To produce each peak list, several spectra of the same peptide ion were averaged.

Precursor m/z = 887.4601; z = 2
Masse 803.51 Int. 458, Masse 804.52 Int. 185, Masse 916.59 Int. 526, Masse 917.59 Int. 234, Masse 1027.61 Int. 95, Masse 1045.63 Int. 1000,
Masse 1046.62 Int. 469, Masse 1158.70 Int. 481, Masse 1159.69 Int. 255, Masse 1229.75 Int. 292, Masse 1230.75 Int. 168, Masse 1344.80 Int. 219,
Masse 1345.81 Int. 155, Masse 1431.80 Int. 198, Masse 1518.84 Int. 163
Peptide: IAASSDAIELQSINWR, confident
Chemical formula: C77H124N22O26
Cleavages seen: 8 of 15
Order not fixed by the main ion series: I1-A3, Q11-R16
Peak labels: 1045.63 is y8; 916.59 is y7; 1158.70 is y9; 1046.62 is y8 M+1; 803.51 is y6; 1229.75 is y10; 1159.69 is y9 M+1; 917.59 is y7 M+1; 1344.80 is y11; 1431.80 is y12; 804.52 is y6 M+1; 1230.75 is y10 M+1; 1518.84 is y13; 1345.81 is y11 M+1; 1027.61 is y8-H2O

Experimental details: Species of origin: Zea mays. The peptide ions were fragmented by HCD. Fragments were measured at unit resolution, so match them within 0.5 m/z.